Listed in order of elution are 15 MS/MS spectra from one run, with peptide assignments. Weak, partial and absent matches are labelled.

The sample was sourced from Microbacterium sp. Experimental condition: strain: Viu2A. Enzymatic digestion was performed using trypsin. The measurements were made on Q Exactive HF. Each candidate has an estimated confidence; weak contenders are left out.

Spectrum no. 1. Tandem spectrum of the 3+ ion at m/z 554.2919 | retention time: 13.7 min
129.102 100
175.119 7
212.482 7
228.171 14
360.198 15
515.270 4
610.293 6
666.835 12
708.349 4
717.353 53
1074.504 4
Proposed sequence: VKTLTEQTREDNAR (90%)
PTMs: none; Elemental formula: C67H117N23O26; Measured neutral mass: 1659.854 Da
Matched peaks:
| m/z | ion |
|---|---|
| 175.119 | y1 |
| 360.198 | y3 |
| 610.293 | y10(2+) |
| 666.835 | y11(2+) |
| 717.353 | y12(2+) |
| 228.171 | b2 |
| 708.349 | b12(2+) |

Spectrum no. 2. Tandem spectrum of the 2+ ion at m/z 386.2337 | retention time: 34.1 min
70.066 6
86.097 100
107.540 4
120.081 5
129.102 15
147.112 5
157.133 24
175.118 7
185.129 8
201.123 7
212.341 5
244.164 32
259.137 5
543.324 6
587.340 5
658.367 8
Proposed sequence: LAITEPK (98%)
PTMs: none; Elemental formula: C35H62N8O11; Measured neutral mass: 770.453 Da
Matched peaks:
| m/z | ion |
|---|---|
| 147.112 | y1 |
| 244.164 | y2 |
| 587.340 | y5 |
| 658.367 | y6 |
| 185.129 | b2 |
| 129.102 | y1-H2O |
| 157.133 | a2 |
| 70.066 | immonium P |
| 86.097 | immonium L/I |

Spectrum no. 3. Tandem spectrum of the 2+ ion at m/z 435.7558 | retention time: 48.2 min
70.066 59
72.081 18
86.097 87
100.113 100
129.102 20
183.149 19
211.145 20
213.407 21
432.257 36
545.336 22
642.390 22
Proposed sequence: IDPLISGR (90%)
PTMs: none; Elemental formula: C38H67N11O12; Measured neutral mass: 869.497 Da
Matched peaks:
| m/z | ion |
|---|---|
| 432.257 | y4 |
| 545.336 | y5 |
| 642.390 | y6 |
| 183.149 | int(PL-CO) |
| 211.145 | int(PL) |
| 70.066 | immonium P |
| 86.097 | immonium L/I |

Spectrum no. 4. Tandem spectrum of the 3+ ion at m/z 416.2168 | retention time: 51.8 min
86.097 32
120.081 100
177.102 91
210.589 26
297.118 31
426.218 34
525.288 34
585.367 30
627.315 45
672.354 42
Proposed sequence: EGQIFFVHNR (90%)
PTMs: none; Elemental formula: C57H83N17O15; Measured neutral mass: 1245.629 Da
Matched peaks:
| m/z | ion |
|---|---|
| 426.218 | y3 |
| 525.288 | y4 |
| 672.354 | y5 |
| 297.118 | b3-H2O |
| 86.097 | immonium L/I |
| 120.081 | immonium F |

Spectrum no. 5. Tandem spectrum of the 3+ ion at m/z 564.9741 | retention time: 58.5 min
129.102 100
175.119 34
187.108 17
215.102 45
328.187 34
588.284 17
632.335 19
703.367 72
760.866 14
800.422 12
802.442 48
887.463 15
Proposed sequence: AKEQVIHSLVYSYR (90%)
PTMs: none; Elemental formula: C77H121N21O22; Measured neutral mass: 1691.900 Da
Matched peaks:
| m/z | ion |
|---|---|
| 175.119 | y1 |
| 588.284 | y4 |
| 800.422 | y6 |
| 887.463 | y7 |
| 802.442 | y13-H2O(2+) |

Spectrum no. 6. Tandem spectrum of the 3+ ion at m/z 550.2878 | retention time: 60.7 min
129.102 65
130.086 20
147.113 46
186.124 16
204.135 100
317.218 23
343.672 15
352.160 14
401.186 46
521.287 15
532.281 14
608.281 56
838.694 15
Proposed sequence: RSFGTHDMTLSVIGK (90%)
PTMs: none; Elemental formula: C71H117N21O22S; Measured neutral mass: 1647.842 Da
Matched peaks:
| m/z | ion |
|---|---|
| 147.113 | y1 |
| 204.135 | y2 |
| 317.218 | y3 |
| 343.672 | b6(2+) |
| 401.186 | b7(2+) |
| 129.102 | y1-H2O |
| 130.086 | y1-NH3 |
| 186.124 | y2-H2O |
| 608.281 | b11-H2O(2+) |

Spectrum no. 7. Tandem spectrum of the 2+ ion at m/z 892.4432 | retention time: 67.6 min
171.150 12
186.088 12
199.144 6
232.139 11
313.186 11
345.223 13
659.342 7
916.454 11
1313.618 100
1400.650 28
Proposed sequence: VVNASPANDAWQADIGR (99%)
PTMs: none; Elemental formula: C76H118N24O26; Measured neutral mass: 1782.872 Da
Matched peaks:
| m/z | ion |
|---|---|
| 232.139 | y2 |
| 345.223 | y3 |
| 659.342 | y6 |
| 916.454 | y8 |
| 1313.618 | y12 |
| 1400.650 | y13 |
| 199.144 | b2 |
| 313.186 | b3 |
| 171.150 | a2 |
| 186.088 | int(NA) |

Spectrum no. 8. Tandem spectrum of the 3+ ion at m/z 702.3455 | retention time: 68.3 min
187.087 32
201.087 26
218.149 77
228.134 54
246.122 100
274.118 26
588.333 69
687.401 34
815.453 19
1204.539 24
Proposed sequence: VQTDQMSAAETQQVGEALAK (90%)
PTMs: none; Elemental formula: C86H145N25O34S; Measured neutral mass: 2104.015 Da
Matched peaks:
| m/z | ion |
|---|---|
| 218.149 | y2 |
| 588.333 | y6 |
| 687.401 | y7 |
| 815.453 | y8 |
| 228.134 | b2 |
| 201.087 | int(AE) |

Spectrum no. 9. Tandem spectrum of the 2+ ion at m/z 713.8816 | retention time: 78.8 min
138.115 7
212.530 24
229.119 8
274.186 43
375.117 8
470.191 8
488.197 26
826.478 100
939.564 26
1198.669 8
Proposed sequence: IDSGDLPIVAGDVR (90%)
PTMs: none; Elemental formula: C61H103N17O22; Measured neutral mass: 1425.749 Da
Matched peaks:
| m/z | ion |
|---|---|
| 274.186 | y2 |
| 826.478 | y8 |
| 939.564 | y9 |
| 229.119 | b2 |
| 488.197 | b5 |
| 470.191 | b5-H2O |
| 375.117 | int(DSGD) |

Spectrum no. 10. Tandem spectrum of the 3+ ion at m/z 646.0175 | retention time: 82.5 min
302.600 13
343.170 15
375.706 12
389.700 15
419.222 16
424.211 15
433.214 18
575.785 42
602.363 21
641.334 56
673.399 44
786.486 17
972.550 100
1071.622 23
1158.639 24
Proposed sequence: RADGIAGHSVGEIAALVGSR (90%)
PTMs: none; Elemental formula: C81H138N28O27; Measured neutral mass: 1935.031 Da
Matched peaks:
| m/z | ion |
|---|---|
| 602.363 | y6 |
| 673.399 | y7 |
| 786.486 | y8 |
| 972.550 | y10 |
| 1071.622 | y11 |
| 1158.639 | y12 |
| 343.170 | b3 |
| 641.334 | b7 |
| 389.700 | b8(2+) |
| 433.214 | b9(2+) |
| 575.785 | b12(2+) |
| 424.211 | b9-H2O(2+) |

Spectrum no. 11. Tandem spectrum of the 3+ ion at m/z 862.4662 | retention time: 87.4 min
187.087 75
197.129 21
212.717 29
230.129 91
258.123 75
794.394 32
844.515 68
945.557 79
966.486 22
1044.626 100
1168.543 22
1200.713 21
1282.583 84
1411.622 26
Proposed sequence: AWGDVEKIKENDGVVTGTVIEVVK (60%)
Measured neutral mass: 2584.377 Da
Matched peaks:
| m/z | ion |
|---|---|
| 844.515 | y8 |
| 945.557 | y9 |
| 1044.626 | y10 |
| 1200.713 | y12 |
| 258.123 | b2 |
| 230.129 | a2 |

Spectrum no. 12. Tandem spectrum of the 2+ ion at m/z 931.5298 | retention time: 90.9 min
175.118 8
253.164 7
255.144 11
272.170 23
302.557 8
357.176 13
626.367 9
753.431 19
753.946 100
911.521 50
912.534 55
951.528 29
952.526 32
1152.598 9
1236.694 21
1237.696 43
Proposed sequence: GLADIRPLDAEVQVIPR (90%)
PTMs: none; Elemental formula: C82H140N24O25; Measured neutral mass: 1861.045 Da
Matched peaks:
| m/z | ion |
|---|---|
| 175.118 | y1 |
| 272.170 | y2 |
| 911.521 | y8 |
| 1236.694 | y11 |
| 753.431 | y13(2+) |
| 357.176 | b4 |
| 626.367 | b6 |
| 951.528 | b9 |
| 255.144 | y2-NH3 |
| 952.526 | b9 M+1 |

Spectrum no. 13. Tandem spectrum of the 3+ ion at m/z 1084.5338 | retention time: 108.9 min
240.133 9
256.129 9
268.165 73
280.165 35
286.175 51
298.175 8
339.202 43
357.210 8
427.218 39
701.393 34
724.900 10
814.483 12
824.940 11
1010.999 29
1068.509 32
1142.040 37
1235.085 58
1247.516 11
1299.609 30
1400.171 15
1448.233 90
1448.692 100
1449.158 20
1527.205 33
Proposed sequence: VVSAPSLEWFDEQDAEYRESVLPASVTAR (90%)
PTMs: none; Elemental formula: C144H219N37O49; Measured neutral mass: 3250.580 Da
Matched peaks:
| m/z | ion |
|---|---|
| 701.393 | y7 |
| 814.483 | y8 |
| 724.900 | y13(2+) |
| 824.940 | y15(2+) |
| 1010.999 | y18(2+) |
| 1068.509 | y19(2+) |
| 1142.040 | y20(2+) |
| 1235.085 | y21(2+) |
| 1299.609 | y22(2+) |
| 1527.205 | y27(2+) |
| 286.175 | b3 |
| 357.210 | b4 |
| 268.165 | b3-H2O |
| 339.202 | b4-H2O |
| 256.129 | int(SAP) |
| 280.165 | int(PSL-H2O) |
| 298.175 | int(PSL) |
| 427.218 | int(PSLE) |

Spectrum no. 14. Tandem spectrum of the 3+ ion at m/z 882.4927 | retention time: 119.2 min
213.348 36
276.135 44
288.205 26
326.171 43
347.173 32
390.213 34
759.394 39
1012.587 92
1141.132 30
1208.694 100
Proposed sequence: AFGAAPIDLPLELEPVPGAEKLELR (60%)
Measured neutral mass: 2644.456 Da
Matched peaks:
| m/z | ion |
|---|---|
| 288.205 | y2 |
| 1012.587 | y9 |
| 1208.694 | y11 |
| 276.135 | b3 |
| 347.173 | b4 |
| 1141.132 | y21-H2O(2+) |
| 326.171 | int(PID) |

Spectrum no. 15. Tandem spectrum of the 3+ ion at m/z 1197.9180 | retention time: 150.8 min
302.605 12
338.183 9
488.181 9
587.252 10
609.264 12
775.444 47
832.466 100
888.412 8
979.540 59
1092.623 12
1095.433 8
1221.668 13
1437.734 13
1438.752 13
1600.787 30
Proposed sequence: DGAFFAPTVLADVTPEM[+15.9949]NVYSEELFGPAAVVYR (90%)
PTMs: oxidation on M17; Elemental formula: C165H243N37O51S; Measured neutral mass: 3590.732 Da
Matched peaks:
| m/z | ion |
|---|---|
| 338.183 | y2 |
| 775.444 | y7 |
| 832.466 | y8 |
| 979.540 | y9 |
| 1092.623 | y10 |
| 1221.668 | y11 |
| 1437.734 | y13 |
| 1600.787 | y14 |
| 609.264 | b6 |
| 888.412 | b9-H2O |
| 488.181 | int(PEM[+15.9949]N) |
| 587.252 | int(PEM[+15.9949]NV) |